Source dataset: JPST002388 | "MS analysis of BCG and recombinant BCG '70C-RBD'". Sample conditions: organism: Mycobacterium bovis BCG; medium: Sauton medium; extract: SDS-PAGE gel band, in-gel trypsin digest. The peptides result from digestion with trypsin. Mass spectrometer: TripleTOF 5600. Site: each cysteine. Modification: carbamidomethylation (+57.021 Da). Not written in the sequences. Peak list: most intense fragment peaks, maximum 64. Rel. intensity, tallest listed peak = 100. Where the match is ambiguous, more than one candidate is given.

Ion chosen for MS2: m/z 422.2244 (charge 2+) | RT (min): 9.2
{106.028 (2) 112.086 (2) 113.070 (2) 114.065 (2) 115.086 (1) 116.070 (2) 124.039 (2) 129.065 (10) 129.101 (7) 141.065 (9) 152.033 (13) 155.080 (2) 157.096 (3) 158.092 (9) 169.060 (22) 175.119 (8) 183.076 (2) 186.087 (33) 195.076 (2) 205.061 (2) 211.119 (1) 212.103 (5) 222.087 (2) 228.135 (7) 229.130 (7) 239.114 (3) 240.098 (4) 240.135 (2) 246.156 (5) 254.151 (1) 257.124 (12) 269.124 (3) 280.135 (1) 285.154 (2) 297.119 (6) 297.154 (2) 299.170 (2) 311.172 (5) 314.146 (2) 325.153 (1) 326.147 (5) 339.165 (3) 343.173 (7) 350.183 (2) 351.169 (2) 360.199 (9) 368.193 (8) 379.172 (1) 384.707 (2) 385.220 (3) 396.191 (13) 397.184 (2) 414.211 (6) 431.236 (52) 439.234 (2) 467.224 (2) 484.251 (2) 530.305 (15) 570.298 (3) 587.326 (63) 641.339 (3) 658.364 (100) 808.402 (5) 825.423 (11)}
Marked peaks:
175.119	y1 +R
246.156	y2 +A
360.199	y3 +N
431.236	y4 +A
530.305	y5 +V
587.326	y6 +G
658.364	y7 +A
186.087	b2 +GQ
257.124	b3 +A
314.146	b4 +G
484.251	b6 +VA
343.173	y3-NH3
414.211	y4-NH3
570.298	y6-NH3
641.339	y7-NH3
169.060	b2-NH3
239.114	b3-H2O
240.098	b3-NH3
297.119	b4-NH3
396.191	b5-NH3
467.224	b6-NH3
158.092	a2
229.130	a3
129.065	internal AG
129.101	internal GV-CO
157.096	internal GV
228.135	internal AGV
285.154	internal VAN
299.170	internal AGVA
112.086	immonium R-NH3
Best candidate: GQAGVANAR (99%)
Modifications: none; Elemental formula: C33H58N14O12; Mass error: -1.9 ppm; Intensity explained: 79%; Backbone bonds with an ion: 7 of 8